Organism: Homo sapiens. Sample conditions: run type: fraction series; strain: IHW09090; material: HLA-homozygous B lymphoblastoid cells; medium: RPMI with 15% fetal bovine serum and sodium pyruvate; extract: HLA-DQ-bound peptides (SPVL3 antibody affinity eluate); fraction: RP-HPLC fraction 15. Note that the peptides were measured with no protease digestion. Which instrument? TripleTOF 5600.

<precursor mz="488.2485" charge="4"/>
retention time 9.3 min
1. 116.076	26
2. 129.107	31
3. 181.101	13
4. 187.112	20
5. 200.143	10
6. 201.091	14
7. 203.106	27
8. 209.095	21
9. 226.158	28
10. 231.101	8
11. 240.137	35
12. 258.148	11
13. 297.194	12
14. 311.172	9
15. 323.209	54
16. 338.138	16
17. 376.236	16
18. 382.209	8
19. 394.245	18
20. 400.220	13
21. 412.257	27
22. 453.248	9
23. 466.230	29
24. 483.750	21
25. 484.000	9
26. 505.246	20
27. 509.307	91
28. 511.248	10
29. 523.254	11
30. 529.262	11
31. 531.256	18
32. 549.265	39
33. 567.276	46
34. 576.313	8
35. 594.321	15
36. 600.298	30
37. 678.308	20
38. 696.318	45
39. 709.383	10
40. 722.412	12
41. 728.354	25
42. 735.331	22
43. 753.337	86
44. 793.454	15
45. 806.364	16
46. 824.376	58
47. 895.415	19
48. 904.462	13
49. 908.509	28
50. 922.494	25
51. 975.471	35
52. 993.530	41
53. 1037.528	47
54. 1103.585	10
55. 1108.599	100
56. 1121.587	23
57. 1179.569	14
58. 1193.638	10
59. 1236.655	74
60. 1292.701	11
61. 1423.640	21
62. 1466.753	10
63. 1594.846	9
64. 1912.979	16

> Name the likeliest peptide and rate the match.
1. EPEKTEGAAEAKAEPPKAP (99%)

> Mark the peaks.
| m/z | ion |
|---|---|
| 187.112 | y2 |
| 200.143 | internal AK |
| 201.091 | internal AE |
| 203.106 | internal TE-CO |
| 209.095 | b2-H2O |
| 226.158 | internal PK |
| 231.101 | internal TE |
| 240.137 | internal EK-H2O |
| 258.148 | internal EK |
| 297.194 | y3-H2O |
| 311.172 | y6-NH3^2+ |
| 323.209 | internal PPK |
| 338.138 | b3-H2O |
| 394.245 | y4-H2O |
| 400.220 | internal AEAK |
| 412.257 | y4 |
| 466.230 | b4-H2O |
| 483.750 | prec-H2O^4+ |
| 484.000 | prec-NH3^4+ |
| 509.307 | y5 |
| 567.276 | b5-H2O |
| 696.318 | b6-H2O |
| 709.383 | y7 |
| 753.337 | b7-H2O |
| 824.376 | b8-H2O |
| 895.415 | b9-H2O |
| 908.509 | y9 |
| 1108.599 | y11 |
| 1236.655 | y13 |
| 1423.640 | b14-H2O |
| 1466.753 | y15 |
| 1594.846 | y16 |

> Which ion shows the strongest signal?
m/z 1108.599 = y11; the last 11 residues (AEAKAEPPKAP), charge 1+.

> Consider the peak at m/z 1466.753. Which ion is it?
The signal at m/z 1466.753 corresponds to y15, namely the last 15 residues (TEGAAEAKAEPPKAP), charge 1+.

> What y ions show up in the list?
y2, y4, y5, y7, y9, y11, y13, y15 and y16.